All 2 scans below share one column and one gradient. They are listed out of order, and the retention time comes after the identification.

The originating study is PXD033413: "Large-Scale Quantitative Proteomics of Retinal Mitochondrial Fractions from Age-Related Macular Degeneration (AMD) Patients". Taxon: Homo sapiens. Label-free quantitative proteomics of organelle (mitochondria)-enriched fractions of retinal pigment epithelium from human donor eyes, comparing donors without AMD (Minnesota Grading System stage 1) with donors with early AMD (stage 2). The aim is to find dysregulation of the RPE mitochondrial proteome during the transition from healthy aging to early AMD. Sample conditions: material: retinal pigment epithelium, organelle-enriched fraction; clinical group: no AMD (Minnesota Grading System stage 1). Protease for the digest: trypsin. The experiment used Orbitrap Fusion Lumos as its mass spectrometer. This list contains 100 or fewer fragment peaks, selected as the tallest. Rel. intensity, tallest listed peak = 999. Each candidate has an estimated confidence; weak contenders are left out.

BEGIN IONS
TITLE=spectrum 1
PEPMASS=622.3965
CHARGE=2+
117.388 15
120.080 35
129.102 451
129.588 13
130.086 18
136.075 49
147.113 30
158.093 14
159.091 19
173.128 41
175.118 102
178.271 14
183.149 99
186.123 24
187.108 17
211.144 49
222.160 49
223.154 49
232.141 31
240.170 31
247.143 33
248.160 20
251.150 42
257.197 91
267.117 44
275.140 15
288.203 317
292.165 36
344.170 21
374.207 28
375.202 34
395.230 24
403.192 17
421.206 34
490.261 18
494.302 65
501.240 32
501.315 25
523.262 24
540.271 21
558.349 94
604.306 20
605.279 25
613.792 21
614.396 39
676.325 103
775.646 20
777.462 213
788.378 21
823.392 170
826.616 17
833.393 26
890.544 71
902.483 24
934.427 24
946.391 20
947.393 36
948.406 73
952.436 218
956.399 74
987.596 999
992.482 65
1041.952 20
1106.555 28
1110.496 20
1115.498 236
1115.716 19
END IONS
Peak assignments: y1+ at 175.118, y2+ at 288.203, y4+ at 501.315, y5+ at 614.396, y6+ at 777.462, y7+ at 890.544, y8+ at 987.596, y8++ at 494.302, y9++ at 558.349, b2+ at 257.197, y1-NH3+ at 158.093, b2-NH3+ at 240.170, internal-PI-CO at 183.149, internal-PI at 211.144, internal-PIY at 374.207, imm Y at 136.075
Possible sequences:
  KKPIYINVIR: high
Probably co-isolated: KYEFGESDLR, 2+, precursor 622.30. Ions: b2+ at 292.165, b3+ at 421.206, y4+ at 490.261, y6+ at 676.325, y7+ at 823.392, y8+ at 952.436, b8+ at 956.399, y9+ at 1115.498
RT (min): 36.1

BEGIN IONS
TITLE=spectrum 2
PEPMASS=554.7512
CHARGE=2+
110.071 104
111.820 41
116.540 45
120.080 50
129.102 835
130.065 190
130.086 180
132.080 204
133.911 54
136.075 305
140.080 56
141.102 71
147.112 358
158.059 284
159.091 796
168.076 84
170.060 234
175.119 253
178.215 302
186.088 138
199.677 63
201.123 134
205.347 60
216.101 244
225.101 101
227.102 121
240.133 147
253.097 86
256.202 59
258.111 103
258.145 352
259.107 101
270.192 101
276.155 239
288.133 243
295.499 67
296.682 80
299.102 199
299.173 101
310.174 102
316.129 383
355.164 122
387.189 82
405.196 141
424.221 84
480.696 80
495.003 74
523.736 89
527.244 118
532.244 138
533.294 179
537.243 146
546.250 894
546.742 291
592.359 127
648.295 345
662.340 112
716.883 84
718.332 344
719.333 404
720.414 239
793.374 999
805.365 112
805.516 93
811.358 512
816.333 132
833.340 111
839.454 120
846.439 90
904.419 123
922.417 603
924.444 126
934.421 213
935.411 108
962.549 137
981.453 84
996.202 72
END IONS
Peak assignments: y1+ at 147.112, y2+ at 276.155, y3+ at 405.196, y4+ at 533.294, y5+ at 662.340, y6+ at 793.374, y7+ at 922.417, b2+ at 316.129, b6+ at 833.340, y1-H2O+ at 129.102, y1-NH3+ at 130.086, y2-H2O+ at 258.145, y3-H2O+ at 387.189, a2+ at 288.133, imm W at 159.091
Possible sequences:
  WEMEKEEK: high
Probably co-isolated: QGIYTENER, 2+, precursor 555.26. Ions: y1+ at 175.119, b2+ at 186.088, b3+ at 299.173, y5+ at 648.295, y6+ at 811.358, y7+ at 924.444, b8+ at 935.411
RT (min): 24.9